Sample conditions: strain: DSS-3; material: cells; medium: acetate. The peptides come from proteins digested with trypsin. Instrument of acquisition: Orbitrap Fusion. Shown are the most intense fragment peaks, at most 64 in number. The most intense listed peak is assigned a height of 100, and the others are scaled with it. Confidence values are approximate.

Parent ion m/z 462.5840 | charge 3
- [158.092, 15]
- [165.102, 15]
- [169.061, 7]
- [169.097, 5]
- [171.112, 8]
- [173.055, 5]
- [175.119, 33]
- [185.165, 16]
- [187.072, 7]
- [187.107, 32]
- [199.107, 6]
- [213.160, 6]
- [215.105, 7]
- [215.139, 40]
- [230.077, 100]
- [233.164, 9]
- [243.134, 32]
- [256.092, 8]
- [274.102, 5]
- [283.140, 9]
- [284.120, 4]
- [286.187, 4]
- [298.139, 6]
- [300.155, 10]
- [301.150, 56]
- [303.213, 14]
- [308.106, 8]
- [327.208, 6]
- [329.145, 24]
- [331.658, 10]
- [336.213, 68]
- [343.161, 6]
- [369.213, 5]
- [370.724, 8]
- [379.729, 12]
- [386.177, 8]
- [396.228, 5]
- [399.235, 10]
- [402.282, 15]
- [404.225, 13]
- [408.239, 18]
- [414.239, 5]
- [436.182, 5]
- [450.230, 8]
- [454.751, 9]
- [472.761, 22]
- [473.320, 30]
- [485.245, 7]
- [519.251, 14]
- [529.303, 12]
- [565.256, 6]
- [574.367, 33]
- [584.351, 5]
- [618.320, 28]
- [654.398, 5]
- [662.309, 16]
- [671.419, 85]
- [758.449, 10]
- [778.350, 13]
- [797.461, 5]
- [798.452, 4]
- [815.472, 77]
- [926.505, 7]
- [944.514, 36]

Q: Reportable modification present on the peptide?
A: No reportable modification.

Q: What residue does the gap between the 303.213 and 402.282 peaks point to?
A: That is a gap of 99.069, so it matches valine (V) (residue mass 99.068).

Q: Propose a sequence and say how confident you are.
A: GGDVIEGSPTAVKR
Probability correct: 99%

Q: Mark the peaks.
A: 158.092 [y1-NH3]; 169.061 [int EG-H2O]; 171.112 [int AV]; 173.055 [int GD]; 175.119 [y1]; 185.165 [int VI-CO]; 187.072 [int EG]; 199.107 [int PT]; 213.160 [int VI]; 215.139 [int IE-CO]; 230.077 [b3]; 243.134 [int IE]; 256.092 [int EGS-H2O]; 274.102 [int EGS]; 286.187 [y2-NH3]; 300.155 [int IEG]; 301.150 [a4]; 303.213 [y2]; 327.208 [y6-H2O^2]; 329.145 [b4]; 336.213 [y6^2]; 343.161 [int GSPT]; 369.213 [int PTAV]; 370.724 [y7-H2O^2]; 379.729 [y7^2]; 399.235 [y8-H2O^2]; 402.282 [y3]; 408.239 [y8^2]; 472.761 [y9^2]; 473.320 [y4]; 529.303 [y10^2]; 574.367 [y5]; 654.398 [y6-NH3]; 671.419 [y6]; 758.449 [y7]; 797.461 [y8-H2O]; 798.452 [y8-NH3]; 815.472 [y8]; 926.505 [y9-H2O]; 944.514 [y9]

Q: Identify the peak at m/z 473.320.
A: Ion y4 is the peak at m/z 473.320: the last 4 residues (AVKR), charge 1+.